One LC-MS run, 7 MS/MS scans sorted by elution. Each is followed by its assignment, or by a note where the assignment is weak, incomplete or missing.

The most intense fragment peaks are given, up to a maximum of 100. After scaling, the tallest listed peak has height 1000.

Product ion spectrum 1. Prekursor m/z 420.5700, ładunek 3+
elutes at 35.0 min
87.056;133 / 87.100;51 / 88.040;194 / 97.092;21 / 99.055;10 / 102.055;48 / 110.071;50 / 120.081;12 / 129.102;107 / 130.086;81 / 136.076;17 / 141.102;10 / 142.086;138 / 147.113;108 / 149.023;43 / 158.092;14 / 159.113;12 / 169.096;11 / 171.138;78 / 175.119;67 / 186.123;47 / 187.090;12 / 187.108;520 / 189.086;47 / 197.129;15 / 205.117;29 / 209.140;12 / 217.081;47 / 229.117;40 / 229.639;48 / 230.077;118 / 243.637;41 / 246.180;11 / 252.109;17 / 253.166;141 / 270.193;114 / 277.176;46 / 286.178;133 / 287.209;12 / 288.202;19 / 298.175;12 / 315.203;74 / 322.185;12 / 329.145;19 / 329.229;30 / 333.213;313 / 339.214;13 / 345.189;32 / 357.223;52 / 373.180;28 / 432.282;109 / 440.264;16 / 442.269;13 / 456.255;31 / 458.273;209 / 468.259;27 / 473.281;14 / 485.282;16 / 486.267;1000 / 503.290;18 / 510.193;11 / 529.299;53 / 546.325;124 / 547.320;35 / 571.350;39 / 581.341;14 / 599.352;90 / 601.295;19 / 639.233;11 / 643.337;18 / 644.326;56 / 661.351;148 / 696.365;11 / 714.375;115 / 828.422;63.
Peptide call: LRSEIDNVK[+58.0055]K (favoured)
Identified fragments: 147.11 (y(1)) | 333.21 (y(2)) | 432.28 (y(3)) | 546.33 (y(4)) | 661.35 (y(5)) | 270.19 (b(2)) | 357.22 (b(3)) | 486.27 (b(4)) | 243.64 (b(4)(2+)) | 599.35 (b(5)) | 714.38 (b(6)) | 828.42 (b(7)) | 129.10 (y(1)-H2O) | 130.09 (y(1)-NH3) | 315.20 (y(2)-H2O) | 529.30 (y(4)-NH3) | 643.34 (y(5)-H2O) | 644.33 (y(5)-NH3) | 253.17 (b(2)-NH3) | 339.21 (b(3)-H2O) | 468.26 (b(4)-H2O) | 581.34 (b(5)-H2O) | 696.37 (b(6)-H2O) | 329.23 (a(3)) | 458.27 (a(4)) | 189.09 (int. SE-CO) | 217.08 (int. SE) | 229.12 (int. ID) | 230.08 (int. DN) | 286.18 (int. VK[+58.0055]) | 329.15 (int. DNV) | 373.18 (int. RSE) | 87.06 (imm N) | 88.04 (imm D) | 102.06 (imm E)

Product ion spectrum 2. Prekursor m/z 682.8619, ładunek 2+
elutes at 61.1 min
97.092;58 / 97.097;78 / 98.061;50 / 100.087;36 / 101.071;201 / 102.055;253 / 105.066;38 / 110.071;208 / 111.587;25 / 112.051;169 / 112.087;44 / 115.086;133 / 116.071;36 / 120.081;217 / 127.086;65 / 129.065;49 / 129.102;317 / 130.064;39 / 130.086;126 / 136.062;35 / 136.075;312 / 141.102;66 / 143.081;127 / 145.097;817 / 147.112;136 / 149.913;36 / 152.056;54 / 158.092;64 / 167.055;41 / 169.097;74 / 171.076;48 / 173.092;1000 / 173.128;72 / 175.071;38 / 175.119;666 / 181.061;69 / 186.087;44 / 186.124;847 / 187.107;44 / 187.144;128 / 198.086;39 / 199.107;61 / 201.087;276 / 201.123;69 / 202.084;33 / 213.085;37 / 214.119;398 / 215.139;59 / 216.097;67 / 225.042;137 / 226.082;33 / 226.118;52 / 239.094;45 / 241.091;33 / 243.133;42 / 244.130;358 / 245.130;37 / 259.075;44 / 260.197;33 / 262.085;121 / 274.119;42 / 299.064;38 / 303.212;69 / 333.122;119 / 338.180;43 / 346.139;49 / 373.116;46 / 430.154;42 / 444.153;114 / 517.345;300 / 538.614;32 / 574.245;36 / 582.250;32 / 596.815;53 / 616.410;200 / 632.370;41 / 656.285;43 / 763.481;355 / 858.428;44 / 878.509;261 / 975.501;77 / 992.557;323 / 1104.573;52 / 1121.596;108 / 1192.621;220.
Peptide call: TAAENDFVTLK[+27.9949]K (favoured) / TAAENDFVT[+27.9949]LKK (outside chance)
Identified fragments (top candidate): 147.11 (y(1)) | 517.35 (y(4)) | 616.41 (y(5)) | 763.48 (y(6)) | 878.51 (y(7)) | 992.56 (y(8)) | 1121.60 (y(9)) | 1192.62 (y(10)) | 596.82 (y(10)(2+)) | 173.09 (b(2)) | 244.13 (b(3)) | 129.10 (y(1)-H2O) | 130.09 (y(1)-NH3) | 975.50 (y(8)-NH3) | 1104.57 (y(9)-NH3) | 226.12 (b(3)-H2O) | 145.10 (a(2)) | 102.06 (imm E) | 120.08 (imm F)

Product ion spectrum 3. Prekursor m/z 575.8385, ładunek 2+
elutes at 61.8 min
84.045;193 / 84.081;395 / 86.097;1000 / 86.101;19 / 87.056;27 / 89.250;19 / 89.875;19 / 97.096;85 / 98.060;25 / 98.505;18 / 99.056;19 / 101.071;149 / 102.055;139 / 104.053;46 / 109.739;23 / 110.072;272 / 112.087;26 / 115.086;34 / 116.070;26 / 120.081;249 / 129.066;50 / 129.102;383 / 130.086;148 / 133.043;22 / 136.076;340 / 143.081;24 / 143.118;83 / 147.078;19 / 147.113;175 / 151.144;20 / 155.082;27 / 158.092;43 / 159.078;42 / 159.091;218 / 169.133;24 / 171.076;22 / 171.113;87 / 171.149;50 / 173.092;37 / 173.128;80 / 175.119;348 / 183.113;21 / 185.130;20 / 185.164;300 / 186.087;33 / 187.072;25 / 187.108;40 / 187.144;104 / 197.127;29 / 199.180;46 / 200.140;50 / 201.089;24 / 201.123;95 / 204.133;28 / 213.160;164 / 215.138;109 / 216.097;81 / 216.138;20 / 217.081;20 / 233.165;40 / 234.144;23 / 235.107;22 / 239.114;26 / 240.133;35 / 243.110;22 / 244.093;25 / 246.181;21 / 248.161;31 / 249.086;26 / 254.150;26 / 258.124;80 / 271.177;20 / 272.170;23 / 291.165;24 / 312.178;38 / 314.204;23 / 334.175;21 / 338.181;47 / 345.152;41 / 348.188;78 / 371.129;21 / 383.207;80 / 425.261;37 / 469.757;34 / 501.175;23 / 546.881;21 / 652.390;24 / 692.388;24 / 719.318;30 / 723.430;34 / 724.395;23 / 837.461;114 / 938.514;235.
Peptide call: VLTGGANILHR (secure)
Mods: none; Peptide ends: one end was not made by the enzyme
Identified fragments: 175.12 (y(1)) | 312.18 (y(2)) | 425.26 (y(3)) | 652.39 (y(5)) | 723.43 (y(6)) | 837.46 (y(8)) | 938.51 (y(9)) | 469.76 (y(9)(2+)) | 213.16 (b(2)) | 314.20 (b(3)) | 158.09 (y(1)-NH3) | 185.16 (a(2)) | 186.09 (int. GGA) | 216.10 (int. TGG) | 243.11 (int. GAN) | 86.10 (imm L/I) | 87.06 (imm N) | 110.07 (imm H) | 112.09 (imm R-NH3)

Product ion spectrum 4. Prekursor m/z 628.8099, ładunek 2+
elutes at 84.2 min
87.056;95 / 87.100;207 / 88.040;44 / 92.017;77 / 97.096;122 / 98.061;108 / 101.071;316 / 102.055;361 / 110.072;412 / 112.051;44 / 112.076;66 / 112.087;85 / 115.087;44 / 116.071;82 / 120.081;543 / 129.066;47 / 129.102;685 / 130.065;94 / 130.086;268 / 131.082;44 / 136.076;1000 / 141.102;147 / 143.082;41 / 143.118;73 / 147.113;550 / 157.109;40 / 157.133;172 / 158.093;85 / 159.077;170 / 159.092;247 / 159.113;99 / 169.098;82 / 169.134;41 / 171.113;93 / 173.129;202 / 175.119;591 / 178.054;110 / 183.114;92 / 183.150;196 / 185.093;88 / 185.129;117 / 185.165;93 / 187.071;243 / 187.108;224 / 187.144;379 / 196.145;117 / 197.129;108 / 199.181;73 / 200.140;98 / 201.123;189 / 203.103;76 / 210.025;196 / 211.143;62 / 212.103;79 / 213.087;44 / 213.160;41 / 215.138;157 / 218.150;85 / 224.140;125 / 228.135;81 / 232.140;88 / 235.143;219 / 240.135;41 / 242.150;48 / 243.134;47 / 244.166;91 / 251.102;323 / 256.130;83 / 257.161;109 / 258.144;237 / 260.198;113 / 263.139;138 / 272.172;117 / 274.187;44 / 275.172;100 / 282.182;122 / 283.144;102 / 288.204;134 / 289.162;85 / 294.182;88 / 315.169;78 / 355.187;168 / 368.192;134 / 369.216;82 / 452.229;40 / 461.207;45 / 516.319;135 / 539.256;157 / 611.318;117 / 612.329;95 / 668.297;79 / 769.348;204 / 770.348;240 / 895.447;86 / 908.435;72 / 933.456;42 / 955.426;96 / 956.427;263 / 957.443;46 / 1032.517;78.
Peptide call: VSIWTESYGGR with an M+2 precursor (secure)
Mods: none
Identified fragments: 175.12 (y(1)) | 232.14 (y(2)) | 289.16 (y(3)) | 452.23 (y(4)) | 539.26 (y(5)) | 668.30 (y(6)) | 769.35 (y(7)) | 955.43 (y(8)) | 187.11 (b(2)) | 157.11 (y(1)-H2O) | 158.09 (y(1)-NH3) | 169.10 (b(2)-H2O) | 282.18 (b(3)-H2O) | 159.11 (a(2)) | 102.06 (imm E) | 112.09 (imm R-NH3) | 136.08 (imm Y) | 159.09 (imm W) | 770.35 (y(7) iso1) | 956.43 (y(8) iso1)

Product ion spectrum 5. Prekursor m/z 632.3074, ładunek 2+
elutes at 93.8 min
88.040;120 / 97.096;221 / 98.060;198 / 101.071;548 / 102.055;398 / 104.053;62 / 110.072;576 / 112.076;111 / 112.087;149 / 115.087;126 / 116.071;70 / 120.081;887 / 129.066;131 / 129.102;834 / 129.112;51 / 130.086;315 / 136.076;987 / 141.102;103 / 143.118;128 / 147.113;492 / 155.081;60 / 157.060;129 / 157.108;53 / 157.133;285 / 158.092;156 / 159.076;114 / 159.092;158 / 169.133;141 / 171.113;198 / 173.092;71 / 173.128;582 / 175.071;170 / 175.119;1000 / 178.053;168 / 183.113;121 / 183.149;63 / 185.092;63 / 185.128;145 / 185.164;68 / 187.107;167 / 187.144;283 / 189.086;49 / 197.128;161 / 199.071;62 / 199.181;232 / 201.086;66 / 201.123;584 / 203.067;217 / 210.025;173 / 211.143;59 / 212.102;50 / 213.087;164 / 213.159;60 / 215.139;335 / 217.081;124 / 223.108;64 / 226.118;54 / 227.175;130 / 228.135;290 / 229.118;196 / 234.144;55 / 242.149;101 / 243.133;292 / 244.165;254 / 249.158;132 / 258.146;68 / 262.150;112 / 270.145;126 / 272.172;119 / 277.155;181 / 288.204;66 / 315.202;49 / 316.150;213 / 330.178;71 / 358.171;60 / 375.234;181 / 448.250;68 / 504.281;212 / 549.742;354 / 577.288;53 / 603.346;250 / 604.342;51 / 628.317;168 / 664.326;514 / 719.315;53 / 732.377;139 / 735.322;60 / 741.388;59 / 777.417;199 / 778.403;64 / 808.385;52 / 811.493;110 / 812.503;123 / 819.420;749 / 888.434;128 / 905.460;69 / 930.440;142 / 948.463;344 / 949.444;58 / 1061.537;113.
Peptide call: SDLESQ[+0.9840]VESLR (secure)
Mods: deamidation on Q6
Identified fragments: 175.12 (y(1)) | 288.20 (y(2)) | 375.23 (y(3)) | 504.28 (y(4)) | 603.35 (y(5)) | 732.38 (y(6)) | 819.42 (y(7)) | 948.46 (y(8)) | 1061.54 (y(9)) | 203.07 (b(2)) | 316.15 (b(3)) | 157.11 (y(1)-H2O) | 158.09 (y(1)-NH3) | 930.44 (y(8)-H2O) | 175.07 (a(2)) | 88.04 (imm D) | 102.06 (imm E) | 112.09 (imm R-NH3) | 129.11 (imm R)

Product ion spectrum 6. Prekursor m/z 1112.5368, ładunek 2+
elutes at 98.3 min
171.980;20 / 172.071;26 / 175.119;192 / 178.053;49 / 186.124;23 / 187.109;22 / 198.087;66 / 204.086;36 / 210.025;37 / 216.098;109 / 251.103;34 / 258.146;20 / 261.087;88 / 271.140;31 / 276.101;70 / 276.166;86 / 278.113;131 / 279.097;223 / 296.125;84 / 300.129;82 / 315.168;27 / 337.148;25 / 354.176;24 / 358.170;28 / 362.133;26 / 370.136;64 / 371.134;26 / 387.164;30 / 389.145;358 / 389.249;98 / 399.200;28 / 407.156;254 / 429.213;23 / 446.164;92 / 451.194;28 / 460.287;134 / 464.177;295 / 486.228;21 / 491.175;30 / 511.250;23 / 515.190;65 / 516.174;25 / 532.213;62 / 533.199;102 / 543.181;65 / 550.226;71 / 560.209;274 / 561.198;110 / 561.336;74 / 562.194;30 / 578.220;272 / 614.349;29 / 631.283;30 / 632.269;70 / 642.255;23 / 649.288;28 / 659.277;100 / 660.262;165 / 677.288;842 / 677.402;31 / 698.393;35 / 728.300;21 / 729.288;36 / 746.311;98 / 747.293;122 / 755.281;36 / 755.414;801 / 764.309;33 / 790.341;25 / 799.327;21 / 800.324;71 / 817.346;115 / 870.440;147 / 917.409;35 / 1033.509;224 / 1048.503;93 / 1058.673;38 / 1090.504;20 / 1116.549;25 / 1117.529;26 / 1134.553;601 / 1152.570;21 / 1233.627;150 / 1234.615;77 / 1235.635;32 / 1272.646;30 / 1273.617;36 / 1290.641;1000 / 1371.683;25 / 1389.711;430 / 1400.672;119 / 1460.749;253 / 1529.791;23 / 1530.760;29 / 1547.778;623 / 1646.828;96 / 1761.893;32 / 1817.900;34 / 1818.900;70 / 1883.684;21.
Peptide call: [+27.9949]-YSQGNVSAVGVTYDGHTALTR (uncertain) / YS[+27.9949]QGNVSAVGVTYDGHTALTR (uncertain)
Identified fragments (top candidate): 175.12 (y(1)) | 276.17 (y(2)) | 389.25 (y(3)) | 460.29 (y(4)) | 561.34 (y(5)) | 698.39 (y(6)) | 755.41 (y(7)) | 870.44 (y(8)) | 1033.51 (y(9)) | 1134.55 (y(10)) | 1233.63 (y(11)) | 1290.64 (y(12)) | 1389.71 (y(13)) | 1460.75 (y(14)) | 1547.78 (y(15)) | 1817.90 (y(18)) | 279.10 (b(2)) | 407.16 (b(3)) | 464.18 (b(4)) | 578.22 (b(5)) | 677.29 (b(6)) | 1116.55 (y(10)-H2O) | 1117.53 (y(10)-NH3) | 1273.62 (y(12)-NH3) | 1530.76 (y(15)-NH3) | 261.09 (b(2)-H2O) | 389.15 (b(3)-H2O) | 446.16 (b(4)-H2O) | 560.21 (b(5)-H2O) | 561.20 (b(5)-NH3) | 659.28 (b(6)-H2O) | 660.26 (b(6)-NH3) | 746.31 (b(7)-H2O) | 747.29 (b(7)-NH3) | 817.35 (b(8)-H2O) | 251.10 (a(2)) | 550.23 (a(5)) | 649.29 (a(6)) | 172.07 (int. GN) | 187.11 (int. VS) | 198.09 (int. SQ-H2O) | 216.10 (int. SQ) | 258.15 (int. VSA) | 271.14 (int. GNV) | 300.13 (int. QGN) | 315.17 (int. SAVG) | 358.17 (int. GNVS) | 387.16 (int. SQGN) | 399.20 (int. QGNV) | 1818.90 (y(18) iso1)

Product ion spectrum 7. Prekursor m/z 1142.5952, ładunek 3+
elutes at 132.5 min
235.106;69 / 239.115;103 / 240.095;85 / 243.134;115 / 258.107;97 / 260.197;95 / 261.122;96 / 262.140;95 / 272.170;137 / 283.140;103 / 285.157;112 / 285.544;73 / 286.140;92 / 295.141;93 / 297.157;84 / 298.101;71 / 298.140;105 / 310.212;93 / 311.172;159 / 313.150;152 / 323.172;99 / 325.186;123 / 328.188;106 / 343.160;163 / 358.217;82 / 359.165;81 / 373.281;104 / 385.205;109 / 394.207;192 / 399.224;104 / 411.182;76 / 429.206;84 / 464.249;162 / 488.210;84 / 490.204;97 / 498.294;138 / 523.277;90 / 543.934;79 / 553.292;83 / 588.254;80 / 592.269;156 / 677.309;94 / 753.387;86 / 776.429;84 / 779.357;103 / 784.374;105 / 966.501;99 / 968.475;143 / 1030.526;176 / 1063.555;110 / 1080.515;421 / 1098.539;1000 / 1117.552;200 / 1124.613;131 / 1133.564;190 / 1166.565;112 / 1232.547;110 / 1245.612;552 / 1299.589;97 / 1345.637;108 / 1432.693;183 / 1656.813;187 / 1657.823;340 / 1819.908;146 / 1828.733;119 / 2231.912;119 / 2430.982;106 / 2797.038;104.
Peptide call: IDVAVIEASAITEDGGIIPGASVGASPELVQMADK with an M+2 precursor (probable)
Mods: none
Identified fragments: 262.14 (y(2)) | 592.27 (y(5)) | 1030.53 (y(9)) | 1117.55 (y(10)) | 1245.61 (y(12)) | 1656.81 (y(17)) | 328.19 (b(3)) | 399.22 (b(4)) | 498.29 (b(5)) | 394.21 (y(7)-NH3(2+)) | 1657.82 (y(17) iso1)

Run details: Conditions of this sample: material: archaeological vase residue (pulverized pottery); extract: SDS digest with trypsin (S-Trap). The protein sample was treated with trypsin for digestion. Instrument: Q Exactive Plus; fragmentation: HCD.